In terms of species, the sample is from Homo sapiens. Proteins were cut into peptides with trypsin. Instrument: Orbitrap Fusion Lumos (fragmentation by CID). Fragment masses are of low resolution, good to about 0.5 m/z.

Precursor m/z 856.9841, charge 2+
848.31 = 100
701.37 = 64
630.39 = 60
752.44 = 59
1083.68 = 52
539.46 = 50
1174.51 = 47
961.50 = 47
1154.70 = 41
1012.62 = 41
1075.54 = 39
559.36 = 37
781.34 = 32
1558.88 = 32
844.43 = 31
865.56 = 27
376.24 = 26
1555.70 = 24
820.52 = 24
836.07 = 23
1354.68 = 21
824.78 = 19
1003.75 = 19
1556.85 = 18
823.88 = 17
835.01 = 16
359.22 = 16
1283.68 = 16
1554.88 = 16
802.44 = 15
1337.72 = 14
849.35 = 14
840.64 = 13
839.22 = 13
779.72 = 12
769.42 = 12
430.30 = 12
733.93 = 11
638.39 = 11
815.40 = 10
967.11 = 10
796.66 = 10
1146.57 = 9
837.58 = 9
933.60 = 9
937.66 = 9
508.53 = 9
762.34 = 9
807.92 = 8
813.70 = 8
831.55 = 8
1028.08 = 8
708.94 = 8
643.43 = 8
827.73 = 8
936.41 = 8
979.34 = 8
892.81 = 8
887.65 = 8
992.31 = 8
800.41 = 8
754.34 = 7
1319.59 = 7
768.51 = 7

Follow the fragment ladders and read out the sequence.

Charge 2+ and m/z 856.9841 put the neutral mass of the precursor at 1711.954 Da.

y series, read from the C-terminus, beginning at water plus a proton (19.018):
y1 376.24: +357.22 = K(+229.16)
y2 539.46: +163.22 = Y
y3 638.39: +98.93 = V
y4 752.44: +114.05 = N
y5 865.56: +113.12 = L/I
y6 1012.62: +147.06 = F
y7 1083.68: +71.06 = A
y8 1154.70: +71.02 = A
y9 1283.68: +128.98 = E
y10 1354.68: +71.00 = A
Last y ion to whole peptide (MH+): 358.28 = E with the terminal +229.16

b series, read from the N-terminus, starting from a proton (1.007):
b1 359.22: +358.21 = E with the terminal +229.16
b2 430.30: +71.08 = A
b3 559.36: +129.06 = E
b4 630.39: +71.03 = A
b5 701.37: +70.98 = A
b7 961.50: +260.13 = possibly E + M, or F + L/I, or L/I + M(+15.99), or P + Y (order not shown)
b8 1075.54: +114.04 = N
b9 1174.51: +98.97 = V
b10 1337.72: +163.21 = Y
Remainder from the last b ion to MH+ minus water: 357.23 = K(+229.16)

Result: [TMT6plex]-EAEAAFLNVYK[TMT6plex], 1711.955 Da (calculated). Caveat: nothing in these steps tells L from I.

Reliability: 99%
Peak identities: 376.24: y1, 539.46: y2, 638.39: y3, 752.44: y4, 865.56: y5, 1012.62: y6, 1083.68: y7, 1154.70: y8, 1283.68: y9, 1354.68: y10, 359.22: b1, 430.30: b2, 559.36: b3, 630.39: b4, 701.37: b5, 961.50: b7, 1075.54: b8, 1174.51: b9, 1337.72: b10, 1319.59: b10-H2O, 848.31: p-H2O++